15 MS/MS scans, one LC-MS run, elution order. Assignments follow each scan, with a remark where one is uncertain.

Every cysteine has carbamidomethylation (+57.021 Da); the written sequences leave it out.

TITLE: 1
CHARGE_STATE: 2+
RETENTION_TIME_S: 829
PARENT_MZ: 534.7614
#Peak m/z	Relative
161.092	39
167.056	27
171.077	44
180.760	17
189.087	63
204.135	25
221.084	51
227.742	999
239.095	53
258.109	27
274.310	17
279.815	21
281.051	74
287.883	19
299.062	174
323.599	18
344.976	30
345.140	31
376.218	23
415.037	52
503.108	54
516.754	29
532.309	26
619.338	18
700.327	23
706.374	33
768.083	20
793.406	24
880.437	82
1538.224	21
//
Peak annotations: {"y2": 204.135, "y4": 376.218, "y6": 532.309, "y7": 619.338, "y8": 706.374, "y9": 793.406, "y10": 880.437, "b2": 189.087, "b2-H2O": 171.077, "b3-H2O": 258.109, "b4-H2O": 345.140, "a2": 161.092}
Likeliest peptide: STSSSSGVTAGK
Match probability: 99%
Theoretical neutral mass: 1067.5095 Da
Precursor mass error: -1.2 ppm
Specificity: one end was not made by the enzyme
Order taken from the database: S1-T2, G7-V8, T9-A10, G11-K12

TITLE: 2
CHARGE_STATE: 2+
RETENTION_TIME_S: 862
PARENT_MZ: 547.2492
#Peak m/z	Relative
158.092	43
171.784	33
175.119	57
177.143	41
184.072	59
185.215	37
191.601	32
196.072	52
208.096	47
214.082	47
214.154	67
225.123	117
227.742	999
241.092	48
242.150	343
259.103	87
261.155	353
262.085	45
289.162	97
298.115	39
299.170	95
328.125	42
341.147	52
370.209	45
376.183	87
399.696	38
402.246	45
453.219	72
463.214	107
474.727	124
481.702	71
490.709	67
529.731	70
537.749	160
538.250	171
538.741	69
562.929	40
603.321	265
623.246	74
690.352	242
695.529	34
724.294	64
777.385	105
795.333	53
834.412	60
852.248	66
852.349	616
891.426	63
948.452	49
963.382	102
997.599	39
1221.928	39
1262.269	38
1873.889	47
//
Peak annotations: {"y2": 261.155, "y3": 376.183, "y4": 463.214, "y5": 623.246, "y6": 724.294, "y7": 795.333, "y8": 852.349, "y9 2+": 490.709, "b2": 242.150, "b3": 299.170, "b4": 370.209, "y9-NH3": 963.382, "y9-H2O 2+": 481.702, "b2-NH3": 225.123, "a2": 214.154, "p-H2O 2+": 538.250, "p-NH3 2+": 538.741, "int. TC": 262.085}
Likeliest peptide: LQGATCSN[+0.9840]NK
Match probability: 90%
Alternatives: LQGATCSNN[+0.9840]K (prob. 5%)
The peaks do not settle the modification site.
Theoretical neutral mass: 1092.4870 Da
Precursor mass error: -2.9 ppm
Order taken from the database: N9-K10

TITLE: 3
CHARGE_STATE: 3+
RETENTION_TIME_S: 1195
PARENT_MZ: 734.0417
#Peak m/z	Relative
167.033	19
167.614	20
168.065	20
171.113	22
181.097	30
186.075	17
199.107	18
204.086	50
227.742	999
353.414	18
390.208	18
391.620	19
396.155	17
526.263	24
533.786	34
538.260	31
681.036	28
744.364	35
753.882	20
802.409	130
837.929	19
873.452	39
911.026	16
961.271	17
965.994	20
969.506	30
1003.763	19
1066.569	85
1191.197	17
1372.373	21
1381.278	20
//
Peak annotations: {"y3": 390.208, "y6": 744.364, "y8": 969.506, "y9": 1066.569, "y9 2+": 533.786, "y13 2+": 753.882, "y14 2+": 802.409, "y15 2+": 837.929, "y16 2+": 873.452, "y18 2+": 965.994, "b2": 199.107, "b6": 526.263, "b2-H2O": 181.097, "a2": 171.113, "int. PPSQQ": 538.260}
Likeliest peptide: PTAGQAAPPSQQPPKPQEQSR
Match probability: 99%
Theoretical neutral mass: 2199.1032 Da
Precursor mass error: +0.0 ppm
Order taken from the database: P1-T2, G4-Q5, P9-Q12, P14-K15, P16-E18, Q19-R21

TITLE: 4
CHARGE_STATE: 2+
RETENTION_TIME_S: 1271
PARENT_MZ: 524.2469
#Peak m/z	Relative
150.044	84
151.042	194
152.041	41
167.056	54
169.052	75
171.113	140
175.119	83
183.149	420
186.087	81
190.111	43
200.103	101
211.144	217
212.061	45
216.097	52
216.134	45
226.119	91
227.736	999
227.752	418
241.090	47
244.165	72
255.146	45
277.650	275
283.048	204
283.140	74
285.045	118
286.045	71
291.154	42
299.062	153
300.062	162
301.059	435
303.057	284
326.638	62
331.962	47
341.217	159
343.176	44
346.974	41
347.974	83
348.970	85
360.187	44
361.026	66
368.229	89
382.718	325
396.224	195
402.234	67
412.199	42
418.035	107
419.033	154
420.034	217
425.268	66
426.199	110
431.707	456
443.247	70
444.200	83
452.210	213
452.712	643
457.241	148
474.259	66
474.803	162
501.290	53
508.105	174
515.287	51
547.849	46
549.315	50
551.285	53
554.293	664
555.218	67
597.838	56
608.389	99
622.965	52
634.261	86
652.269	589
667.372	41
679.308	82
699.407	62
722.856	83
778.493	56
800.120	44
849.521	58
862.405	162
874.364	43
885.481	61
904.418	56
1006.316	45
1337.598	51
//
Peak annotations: {"y5": 555.218, "y6": 652.269, "y6 2+": 326.638, "y8": 862.405, "y8 2+": 431.707, "b3": 186.087, "b4": 283.140, "b5": 396.224, "y2-H3PO4": 216.134, "y4-H3PO4": 360.187, "y5-H3PO4": 457.241, "y6-H3PO4": 554.293, "y6-H2O": 634.261, "y6-H3PO4 2+": 277.650, "y7-H3PO4": 667.372, "y8-H3PO4 2+": 382.718, "a4": 255.146, "a5": 368.229, "int. GAP": 226.119}
Likeliest peptide: GGAPLPPSGS[+79.9663]K
Match probability: 70%
Alternatives: GGAPLPPS[+79.9663]GSK (prob. 30%)
The peaks do not settle the modification site.

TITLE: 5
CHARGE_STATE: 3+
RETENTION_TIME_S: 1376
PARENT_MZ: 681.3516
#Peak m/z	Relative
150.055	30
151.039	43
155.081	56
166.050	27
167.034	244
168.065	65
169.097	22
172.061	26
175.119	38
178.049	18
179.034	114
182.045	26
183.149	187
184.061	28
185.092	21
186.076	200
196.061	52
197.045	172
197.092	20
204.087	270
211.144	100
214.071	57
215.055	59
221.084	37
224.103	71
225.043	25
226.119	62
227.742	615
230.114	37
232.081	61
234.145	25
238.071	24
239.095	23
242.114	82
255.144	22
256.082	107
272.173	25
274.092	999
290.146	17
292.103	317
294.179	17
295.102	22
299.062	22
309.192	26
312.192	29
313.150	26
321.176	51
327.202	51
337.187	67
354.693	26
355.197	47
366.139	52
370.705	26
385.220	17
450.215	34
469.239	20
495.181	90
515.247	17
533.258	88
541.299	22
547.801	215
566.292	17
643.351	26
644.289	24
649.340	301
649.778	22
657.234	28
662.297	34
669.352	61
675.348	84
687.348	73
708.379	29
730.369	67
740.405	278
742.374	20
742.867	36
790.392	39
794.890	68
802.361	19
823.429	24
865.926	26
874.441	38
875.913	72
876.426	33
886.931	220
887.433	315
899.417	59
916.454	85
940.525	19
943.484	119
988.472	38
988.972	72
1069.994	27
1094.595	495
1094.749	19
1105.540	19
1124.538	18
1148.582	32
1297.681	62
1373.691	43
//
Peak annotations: {"y2": 234.145, "y3": 321.176, "y5": 533.258, "y6": 662.297, "y7": 790.392, "y11": 1148.582, "y13": 1373.691, "y13 2+": 687.348, "y16 2+": 865.926, "y17 2+": 916.454, "b2": 211.144, "b3": 312.192, "b5": 541.299, "b6": 669.352, "y5-H2O": 515.247, "y6-H2O": 644.289, "y14-H2O 2+": 742.374, "y14-NH3 2+": 742.867, "b3-H2O": 294.179, "a2": 183.149, "p-H2O 3+": 675.348}
Likeliest peptide: PLTTQQPQSGTLKEPDSSK
Match probability: 90%
Theoretical neutral mass: 2041.0328 Da
Precursor mass error: +0.1 ppm
Order taken from the database: P1-L2, T4-Q5, P7-Q8, S9-L12, P15-D16, S18-K19

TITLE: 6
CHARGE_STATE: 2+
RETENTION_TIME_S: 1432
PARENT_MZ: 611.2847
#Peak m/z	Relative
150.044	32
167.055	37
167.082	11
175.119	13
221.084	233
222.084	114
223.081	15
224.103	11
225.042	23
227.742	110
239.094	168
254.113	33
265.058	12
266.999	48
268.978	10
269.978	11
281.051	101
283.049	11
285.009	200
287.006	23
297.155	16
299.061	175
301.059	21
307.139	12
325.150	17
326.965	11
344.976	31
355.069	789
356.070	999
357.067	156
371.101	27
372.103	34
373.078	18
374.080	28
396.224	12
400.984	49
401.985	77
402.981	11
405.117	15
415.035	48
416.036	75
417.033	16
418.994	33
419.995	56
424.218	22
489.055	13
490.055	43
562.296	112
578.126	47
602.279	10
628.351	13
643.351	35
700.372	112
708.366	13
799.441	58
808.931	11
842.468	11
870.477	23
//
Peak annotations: {"y1": 175.119, "y7": 643.351, "y8": 700.372, "y9": 799.441, "y10": 870.477, "b2": 265.058, "b2-H3PO4": 167.082, "b3-H3PO4": 254.113, "b4-H3PO4": 325.150, "b4-H2O": 405.117, "b5-H3PO4": 424.218, "p-H3PO4 2+": 562.296, "p-H2O 2+": 602.279}
Likeliest peptide: S[+79.9663]PSAVGPSGGGLR
Match probability: 85%
Alternatives: something else (prob. 15%)
Theoretical neutral mass: 1220.5551 Da
Precursor mass error: -0.2 ppm
Order taken from the database: S1-P2, P7-L12

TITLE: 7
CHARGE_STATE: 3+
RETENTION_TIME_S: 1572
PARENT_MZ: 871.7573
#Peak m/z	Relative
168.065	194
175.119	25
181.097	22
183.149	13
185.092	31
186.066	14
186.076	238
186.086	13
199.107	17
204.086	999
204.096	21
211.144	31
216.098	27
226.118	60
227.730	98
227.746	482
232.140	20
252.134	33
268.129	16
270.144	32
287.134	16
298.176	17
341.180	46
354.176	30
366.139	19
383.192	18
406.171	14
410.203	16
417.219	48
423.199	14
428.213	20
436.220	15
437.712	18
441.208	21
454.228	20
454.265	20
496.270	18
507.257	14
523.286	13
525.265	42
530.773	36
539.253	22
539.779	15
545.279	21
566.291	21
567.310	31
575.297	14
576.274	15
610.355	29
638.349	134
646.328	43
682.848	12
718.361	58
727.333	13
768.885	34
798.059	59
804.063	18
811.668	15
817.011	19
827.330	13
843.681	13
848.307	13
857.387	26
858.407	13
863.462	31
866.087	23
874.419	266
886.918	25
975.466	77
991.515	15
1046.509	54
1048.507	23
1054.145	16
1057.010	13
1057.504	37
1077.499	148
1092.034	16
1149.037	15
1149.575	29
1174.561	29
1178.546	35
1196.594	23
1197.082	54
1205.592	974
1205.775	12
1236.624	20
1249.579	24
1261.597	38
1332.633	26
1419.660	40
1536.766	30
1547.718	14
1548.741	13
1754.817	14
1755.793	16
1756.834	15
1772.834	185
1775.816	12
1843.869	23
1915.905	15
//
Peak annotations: -
Likeliest peptide: none found

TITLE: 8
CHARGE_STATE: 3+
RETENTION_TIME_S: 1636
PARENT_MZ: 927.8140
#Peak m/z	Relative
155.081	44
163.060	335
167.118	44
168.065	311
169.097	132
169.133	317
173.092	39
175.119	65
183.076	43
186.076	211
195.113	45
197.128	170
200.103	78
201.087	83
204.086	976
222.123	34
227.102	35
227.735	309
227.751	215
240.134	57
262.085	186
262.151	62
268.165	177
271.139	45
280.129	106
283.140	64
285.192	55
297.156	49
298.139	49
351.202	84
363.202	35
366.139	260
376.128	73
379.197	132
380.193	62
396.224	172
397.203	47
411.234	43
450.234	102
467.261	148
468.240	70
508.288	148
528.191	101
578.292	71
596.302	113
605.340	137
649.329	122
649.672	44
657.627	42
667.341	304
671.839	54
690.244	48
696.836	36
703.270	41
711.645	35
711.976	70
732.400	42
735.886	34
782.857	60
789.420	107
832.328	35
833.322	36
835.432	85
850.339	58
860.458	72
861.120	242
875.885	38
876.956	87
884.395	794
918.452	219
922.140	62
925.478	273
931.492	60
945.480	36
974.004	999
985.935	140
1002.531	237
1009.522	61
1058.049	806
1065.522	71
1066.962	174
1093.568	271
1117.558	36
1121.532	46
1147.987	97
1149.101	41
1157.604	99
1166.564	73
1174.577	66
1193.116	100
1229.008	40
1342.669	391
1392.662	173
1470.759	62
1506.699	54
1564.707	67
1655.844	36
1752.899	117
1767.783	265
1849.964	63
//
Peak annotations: {"y1": 175.119, "y8": 732.400, "y9": 789.420, "y10": 860.458, "y11": 931.492, "y12": 1002.531, "y13": 1117.558, "y14": 1174.577, "y16": 1342.669, "y16 2+": 671.839, "y17": 1470.759, "y17 2+": 735.886, "y19": 1655.844, "y20": 1752.899, "y20 2+": 876.956, "y21": 1849.964, "y21 2+": 925.478, "y22 2+": 974.004, "y23 2+": 1009.522, "y24 2+": 1058.049, "y25 2+": 1093.568, "y26 2+": 1157.604, "y27 2+": 1193.116, "y29 3+": 861.120, "b2": 201.087, "b3": 298.139, "b5": 468.240, "b6": 596.302, "b7": 667.341, "b9": 835.432, "b2-H2O": 183.076, "b3-H2O": 280.129, "b4-H2O": 379.197, "b5-H2O": 450.234, "b6-H2O": 578.292, "b7-H2O": 649.329, "a2": 173.092, "p-NH3 3+": 922.140, "int. PG": 155.081, "int. PP-CO": 167.118, "int. AP": 169.097, "int. PV-CO": 169.133, "int. PP": 195.113, "int. PV": 197.128, "int. AQ": 200.103, "int. APA": 240.134, "int. APV": 268.165, "int. AQA": 271.139, "int. PGQ": 283.140, "int. QAP": 297.156, "int. PAPP": 363.202, "int. PPGQ": 380.193, "int. PVAQ": 396.224, "int. PGQK": 411.234, "int. PVAQA": 467.261, "int. PPGQK": 508.288, "int. PPPGQK": 605.340}
Likeliest peptide: EAPVAQAPAPPPGQKPAGDAAAGSGSGVLGR
Match probability: 99%
Theoretical neutral mass: 2780.4206 Da
Precursor mass error: -0.1 ppm
Order taken from the database: E1-A2, G13-Q14, P16-A17, S24-G30

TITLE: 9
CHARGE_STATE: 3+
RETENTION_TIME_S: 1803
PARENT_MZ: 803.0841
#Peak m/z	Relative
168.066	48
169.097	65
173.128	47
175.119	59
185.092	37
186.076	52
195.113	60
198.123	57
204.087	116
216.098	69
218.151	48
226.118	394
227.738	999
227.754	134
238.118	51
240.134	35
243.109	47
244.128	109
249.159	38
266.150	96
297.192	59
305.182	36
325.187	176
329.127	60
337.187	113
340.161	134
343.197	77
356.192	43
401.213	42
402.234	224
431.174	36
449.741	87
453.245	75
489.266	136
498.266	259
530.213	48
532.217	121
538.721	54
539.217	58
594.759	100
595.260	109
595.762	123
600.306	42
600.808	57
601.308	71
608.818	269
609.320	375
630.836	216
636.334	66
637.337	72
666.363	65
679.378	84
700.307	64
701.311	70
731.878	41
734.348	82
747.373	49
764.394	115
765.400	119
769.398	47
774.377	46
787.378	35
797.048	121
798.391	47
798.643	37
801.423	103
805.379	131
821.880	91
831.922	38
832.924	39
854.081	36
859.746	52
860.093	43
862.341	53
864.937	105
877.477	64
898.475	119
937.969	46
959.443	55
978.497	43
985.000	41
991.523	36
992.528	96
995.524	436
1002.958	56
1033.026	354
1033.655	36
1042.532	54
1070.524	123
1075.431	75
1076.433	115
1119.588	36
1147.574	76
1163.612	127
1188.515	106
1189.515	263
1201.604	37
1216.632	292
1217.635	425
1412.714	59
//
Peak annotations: {"y1": 175.119, "y7": 801.423, "y7 2+": 401.213, "y8": 898.475, "y8 2+": 449.741, "y9": 995.524, "y9 2+": 498.266, "y11": 1163.612, "y12 2+": 630.836, "y18 2+": 864.937, "y22 2+": 1033.026, "b3": 244.128, "b4": 343.197, "b8": 679.378, "b14": 1147.574, "b17": 1412.714, "y9-NH3": 978.497, "y9-H2O 2+": 489.266, "b3-H2O": 226.118, "b4-H2O": 325.187, "int. PAA": 240.134, "int. PPA": 266.150, "int. PPAA": 337.187}
Likeliest peptide: AATVPPAAPAGEGGPPAPPPNLTSNR
Match probability: 90%
Theoretical neutral mass: 2406.2292 Da
Precursor mass error: +0.5 ppm
Specificity: one end was not made by the enzyme
Order taken from the database: A1-T3, P5-A8, P9-G14, P16-A17, P20-N25

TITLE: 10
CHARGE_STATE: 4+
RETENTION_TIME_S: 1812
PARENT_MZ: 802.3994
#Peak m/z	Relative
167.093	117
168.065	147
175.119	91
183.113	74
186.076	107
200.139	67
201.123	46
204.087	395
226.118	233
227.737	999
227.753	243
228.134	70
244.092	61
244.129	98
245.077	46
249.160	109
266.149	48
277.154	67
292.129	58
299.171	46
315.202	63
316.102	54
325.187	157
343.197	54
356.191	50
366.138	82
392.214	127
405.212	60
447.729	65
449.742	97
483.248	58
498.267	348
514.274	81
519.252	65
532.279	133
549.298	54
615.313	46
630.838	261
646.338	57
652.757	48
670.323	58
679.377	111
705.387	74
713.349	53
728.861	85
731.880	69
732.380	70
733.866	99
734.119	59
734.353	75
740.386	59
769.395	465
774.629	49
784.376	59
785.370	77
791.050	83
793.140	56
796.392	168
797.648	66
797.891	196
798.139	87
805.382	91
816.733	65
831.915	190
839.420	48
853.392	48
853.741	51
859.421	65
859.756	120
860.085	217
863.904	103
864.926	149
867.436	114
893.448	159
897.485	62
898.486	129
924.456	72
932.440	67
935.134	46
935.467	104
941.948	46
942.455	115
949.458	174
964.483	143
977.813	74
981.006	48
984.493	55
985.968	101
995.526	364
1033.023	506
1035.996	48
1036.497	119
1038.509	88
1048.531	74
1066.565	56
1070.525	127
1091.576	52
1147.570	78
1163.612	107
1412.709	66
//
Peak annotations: {"y1": 175.119, "y16 2+": 863.904, "y18 2+": 941.948, "y20 2+": 1035.996, "y29 3+": 984.493, "b6 2+": 325.187, "b8": 893.448, "b9": 964.483, "b10 2+": 532.279, "y23-H2O 2+": 1147.570, "p-NH3 4+": 797.648, "y18 2+ M+1": 942.455, "y20 2+ M+1": 1036.497}
Likeliest peptide: RPQPVAEDAVATSGVSTLSSTVSHDSQNAHR via the M+2 peak
Match probability: 65%
Alternatives: something else (prob. 35%)

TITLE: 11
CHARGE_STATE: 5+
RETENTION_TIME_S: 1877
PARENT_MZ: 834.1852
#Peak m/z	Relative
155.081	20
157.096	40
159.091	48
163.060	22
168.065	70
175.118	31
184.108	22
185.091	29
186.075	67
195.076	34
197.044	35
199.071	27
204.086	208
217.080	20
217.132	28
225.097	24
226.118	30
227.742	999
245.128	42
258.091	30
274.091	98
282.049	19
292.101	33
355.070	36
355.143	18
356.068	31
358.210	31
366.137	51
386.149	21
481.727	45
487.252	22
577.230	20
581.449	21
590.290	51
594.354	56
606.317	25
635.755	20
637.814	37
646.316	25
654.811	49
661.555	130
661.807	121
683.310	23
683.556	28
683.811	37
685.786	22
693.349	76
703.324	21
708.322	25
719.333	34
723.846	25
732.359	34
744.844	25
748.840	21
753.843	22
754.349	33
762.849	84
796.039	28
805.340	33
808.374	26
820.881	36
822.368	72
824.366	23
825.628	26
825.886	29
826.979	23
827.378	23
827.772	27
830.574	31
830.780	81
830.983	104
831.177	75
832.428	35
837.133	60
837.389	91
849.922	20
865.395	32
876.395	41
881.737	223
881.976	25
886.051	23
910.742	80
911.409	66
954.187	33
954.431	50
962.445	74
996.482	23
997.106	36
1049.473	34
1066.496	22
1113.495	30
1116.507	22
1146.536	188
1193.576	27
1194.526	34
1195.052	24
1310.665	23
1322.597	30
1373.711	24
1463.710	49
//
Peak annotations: {"y1": 175.118, "y6": 606.317, "y7": 693.349, "y8": 808.374, "y9": 865.395, "y10": 962.445, "y10 2+": 481.727, "y11": 1049.473, "y12": 1146.536, "y13 2+": 637.814, "y14": 1373.711, "y24 3+": 796.039, "y26 3+": 881.737, "y27 3+": 910.742, "b7 2+": 355.143, "b8": 822.368, "b10": 1066.496, "b11 2+": 590.290, "b12 2+": 654.811, "b13 2+": 719.333, "b14 2+": 762.849, "y3-NH3": 358.210, "b2-NH3": 195.076, "b8-NH3": 805.340, "b14-H2O 2+": 753.843, "a2": 184.108, "p-H2O 5+": 830.574, "p-NH3 5+": 830.780, "int. PFLE": 487.252, "int. PFLEES": 703.324, "b14-H2O 2+ M+1": 754.349, "p-NH3 5+ M+1": 830.983, "p-NH3 5+ M+2": 831.177}
Likeliest peptide: NPGSTN[+0.9840]HIPFLEESPCGSQNSSEHSVVKPSPGDSSGSLSR
Match probability: 60%
Alternatives: N[+0.9840]PGSTNHIPFLEESPCGSQNSSEHSVVKPSPGDSSGSLSR (prob. 20%); something else (prob. 20%)
The peaks do not settle the modification site.

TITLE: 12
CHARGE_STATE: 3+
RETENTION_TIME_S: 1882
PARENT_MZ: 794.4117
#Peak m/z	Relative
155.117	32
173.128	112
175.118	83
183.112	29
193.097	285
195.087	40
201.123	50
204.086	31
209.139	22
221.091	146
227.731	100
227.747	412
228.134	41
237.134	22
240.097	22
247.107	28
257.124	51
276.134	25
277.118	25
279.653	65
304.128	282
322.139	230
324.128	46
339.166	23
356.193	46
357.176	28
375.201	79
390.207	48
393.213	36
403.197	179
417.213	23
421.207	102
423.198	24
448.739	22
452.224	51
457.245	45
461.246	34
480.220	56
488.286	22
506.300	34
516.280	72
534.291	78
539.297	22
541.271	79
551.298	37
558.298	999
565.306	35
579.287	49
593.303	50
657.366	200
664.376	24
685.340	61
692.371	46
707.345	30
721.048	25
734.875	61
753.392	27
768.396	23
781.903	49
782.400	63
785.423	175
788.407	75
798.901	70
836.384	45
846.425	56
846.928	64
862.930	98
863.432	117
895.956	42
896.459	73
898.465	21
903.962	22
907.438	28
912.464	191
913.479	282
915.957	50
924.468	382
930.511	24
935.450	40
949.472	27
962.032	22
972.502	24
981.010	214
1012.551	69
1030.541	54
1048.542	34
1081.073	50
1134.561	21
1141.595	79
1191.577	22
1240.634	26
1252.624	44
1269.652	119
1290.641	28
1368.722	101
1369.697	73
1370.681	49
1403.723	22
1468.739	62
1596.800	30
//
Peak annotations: {"y1": 175.118, "y3": 390.207, "y4": 461.246, "y5": 558.298, "y5 2+": 279.653, "y6": 657.366, "y7": 785.423, "y7 2+": 393.213, "y8": 913.479, "y8 2+": 457.245, "y9": 1012.551, "y10": 1141.595, "y11": 1269.652, "y12": 1368.722, "y13 2+": 753.392, "y14 2+": 781.903, "y15 2+": 846.425, "y16 2+": 895.956, "y17 2+": 924.468, "y18 2+": 981.010, "y19 2+": 1030.541, "y20 2+": 1081.073, "y20 3+": 721.048, "b2": 221.091, "b3": 322.139, "b4": 421.207, "b5": 534.291, "b12": 1240.634, "b13 2+": 685.340, "b14": 1468.739, "b14 2+": 734.875, "b15": 1596.800, "b15 2+": 798.901, "b16 2+": 862.930, "b17 2+": 912.464, "y5-NH3": 541.271, "y7-NH3": 768.396, "y8-NH3": 896.459, "y11-NH3": 1252.624, "y17-NH3 2+": 915.957, "y18-NH3 2+": 972.502, "b3-H2O": 304.128, "b4-H2O": 403.197, "b5-H2O": 516.280, "a2": 193.097, "a5": 506.300, "p-H2O 3+": 788.407, "int. TV-CO": 173.128, "int. TV-H2O": 183.112, "int. GH": 195.087, "int. TV": 201.123, "int. HV-CO": 209.139, "int. VQ": 228.134, "int. HV": 237.134, "int. QQ": 257.124, "int. EGH": 324.128, "int. VQE-H2O": 339.166, "int. VQQ": 356.193, "int. VQE": 357.176, "int. VEGH": 423.198, "y14 2+ M+1": 782.400, "y15 2+ M+1": 846.928, "b16 2+ M+1": 863.432}
Likeliest peptide: GYTVLGVEGHVQEVQQVPASQR
Match probability: 99%
Theoretical neutral mass: 2380.2135 Da
Precursor mass error: -0.1 ppm
Order taken from the database: G1-Y2, S20-Q21

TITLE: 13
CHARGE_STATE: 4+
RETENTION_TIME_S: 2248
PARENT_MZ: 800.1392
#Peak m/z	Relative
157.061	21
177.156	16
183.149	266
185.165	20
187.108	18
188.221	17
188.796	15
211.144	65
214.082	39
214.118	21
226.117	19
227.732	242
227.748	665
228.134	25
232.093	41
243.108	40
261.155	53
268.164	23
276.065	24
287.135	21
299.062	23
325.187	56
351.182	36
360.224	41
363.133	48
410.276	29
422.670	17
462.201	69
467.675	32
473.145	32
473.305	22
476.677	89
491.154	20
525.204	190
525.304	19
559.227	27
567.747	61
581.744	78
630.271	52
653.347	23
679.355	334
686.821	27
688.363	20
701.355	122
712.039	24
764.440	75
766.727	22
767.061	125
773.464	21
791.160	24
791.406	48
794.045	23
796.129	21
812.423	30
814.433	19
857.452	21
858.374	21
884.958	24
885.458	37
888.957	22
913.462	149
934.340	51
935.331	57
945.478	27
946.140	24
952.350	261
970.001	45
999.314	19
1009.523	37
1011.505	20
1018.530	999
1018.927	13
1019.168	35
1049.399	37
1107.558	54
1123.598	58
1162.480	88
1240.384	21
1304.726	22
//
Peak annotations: {"y2": 261.155, "y3": 360.224, "y4": 473.305, "y7": 812.423, "y8": 913.462, "y10": 1107.558, "y16 2+": 884.958, "y18 2+": 970.001, "y19 2+": 1018.530, "y19 3+": 679.355, "y21 2+": 1123.598, "b3": 232.093, "b4": 363.133, "b5": 462.201, "b9": 952.350, "b10": 1049.399, "b11": 1162.480, "y19-H2O 2+": 1009.523, "b2-H2O": 157.061, "b3-H2O": 214.082, "b9-H2O": 934.340, "b9-NH3": 935.331, "int. PL-CO": 183.149, "int. PL": 211.144, "int. VN": 214.118, "int. IGG": 228.134, "int. PIG": 268.164, "int. DC": 276.065, "int. NPL": 325.187, "int. DCTN": 491.154, "int. PIGGLS": 525.304, "y16 2+ M+1": 885.458}
Likeliest peptide: SSGMVDCTNPLPIGGLSYIQGHTDSHLVNK
Match probability: 90%
Theoretical neutral mass: 3196.5281 Da
Precursor mass error: -0.1 ppm
Specificity: one end was not made by the enzyme
Order taken from the database: S1-G3, D6-N9, I13-G14, G15-Q20, G21-H22, D24-H26, N29-K30

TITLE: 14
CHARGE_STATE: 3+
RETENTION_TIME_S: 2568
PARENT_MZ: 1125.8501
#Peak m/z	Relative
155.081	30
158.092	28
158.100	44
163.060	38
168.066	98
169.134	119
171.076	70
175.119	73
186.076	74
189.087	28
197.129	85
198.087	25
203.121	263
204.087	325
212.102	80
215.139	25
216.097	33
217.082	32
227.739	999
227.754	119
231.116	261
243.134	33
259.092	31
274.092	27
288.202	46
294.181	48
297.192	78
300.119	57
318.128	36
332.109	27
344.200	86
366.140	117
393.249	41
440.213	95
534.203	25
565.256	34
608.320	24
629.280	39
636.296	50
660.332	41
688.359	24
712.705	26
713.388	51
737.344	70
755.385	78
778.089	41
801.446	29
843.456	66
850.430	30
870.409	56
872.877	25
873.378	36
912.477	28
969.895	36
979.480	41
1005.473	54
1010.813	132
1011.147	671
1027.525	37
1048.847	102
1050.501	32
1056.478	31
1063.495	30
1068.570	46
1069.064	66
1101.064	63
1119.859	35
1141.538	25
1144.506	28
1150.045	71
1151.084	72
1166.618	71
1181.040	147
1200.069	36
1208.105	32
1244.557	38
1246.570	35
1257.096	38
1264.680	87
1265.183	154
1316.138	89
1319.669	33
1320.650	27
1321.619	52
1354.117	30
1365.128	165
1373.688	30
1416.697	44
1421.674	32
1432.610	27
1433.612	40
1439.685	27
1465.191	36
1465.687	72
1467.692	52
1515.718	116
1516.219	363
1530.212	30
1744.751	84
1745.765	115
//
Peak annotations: {"y1": 175.119, "y2": 288.202, "y6": 688.359, "y7": 801.446, "y10 2+": 608.320, "y12 2+": 713.388, "y19 2+": 1150.045, "y21 2+": 1257.096, "y22 2+": 1321.619, "y23 2+": 1365.128, "y24 2+": 1421.674, "y25 2+": 1465.191, "b2": 189.087, "b3": 318.128, "b5": 534.203, "y1-NH3": 158.092, "y8-H2O": 912.477, "y18-H3PO4 2+": 1027.525, "y19-H3PO4 2+": 1101.064, "y19-NH3 2+": 1141.538, "y21-H3PO4 2+": 1208.105, "y23-H3PO4 2+": 1316.138, "b2-H2O": 171.076, "b3-H2O": 300.119, "b6-H2O": 629.280, "y25 2+ M+1": 1465.687}
Likeliest peptide: STEESLSEDVFTESELS[+79.9663]PIREELPSSELR
Match probability: 70%
Alternatives: STEESLSEDVFTES[+79.9663]ELSPIREELPSSELR (prob. 20%)
The peaks do not settle the modification site.

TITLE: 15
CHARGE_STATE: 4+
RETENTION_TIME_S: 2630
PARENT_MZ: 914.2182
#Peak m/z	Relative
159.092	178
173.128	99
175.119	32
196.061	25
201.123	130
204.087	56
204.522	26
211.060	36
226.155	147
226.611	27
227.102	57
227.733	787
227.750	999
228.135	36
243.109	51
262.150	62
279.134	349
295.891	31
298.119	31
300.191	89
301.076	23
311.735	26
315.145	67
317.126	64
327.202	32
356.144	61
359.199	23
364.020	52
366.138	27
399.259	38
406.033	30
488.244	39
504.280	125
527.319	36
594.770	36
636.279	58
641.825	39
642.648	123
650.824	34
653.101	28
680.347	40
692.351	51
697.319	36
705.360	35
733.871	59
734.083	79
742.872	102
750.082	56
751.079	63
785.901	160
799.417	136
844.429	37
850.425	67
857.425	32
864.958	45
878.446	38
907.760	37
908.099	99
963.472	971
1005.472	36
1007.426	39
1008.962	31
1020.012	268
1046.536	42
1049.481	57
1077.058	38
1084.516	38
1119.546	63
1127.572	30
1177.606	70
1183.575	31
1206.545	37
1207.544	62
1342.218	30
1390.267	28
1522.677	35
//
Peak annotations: {"y1": 175.119, "y2": 262.150, "y4": 488.244, "y9": 1046.536, "y15 2+": 785.901, "y16 2+": 850.425, "y18 2+": 963.472, "y18 3+": 642.648, "y19 2+": 1020.012, "y19 3+": 680.347, "y22 2+": 1177.606, "b2": 201.123, "b3": 300.191, "b4": 399.259, "b5": 527.319, "b8": 844.429, "b13-H2O": 1183.575, "a2": 173.128, "int. QMG": 317.126, "int. VVQ": 327.202, "int. PEE": 356.144}
Likeliest peptide: TVVVQMGEGAAGTVTTLLPEEPAGALDLTGMRPESR
Match probability: 90%
Theoretical neutral mass: 3652.8440 Da
Precursor mass error: -0.1 ppm
Specificity: one end was not made by the enzyme
Order taken from the database: T1-V2, M6-E8, G9-V14, T15-L17, P19-E20, P22-D27, L28-R32, P33-E34

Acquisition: The digesting enzyme was trypsin. Note that fragmentation was by HCD.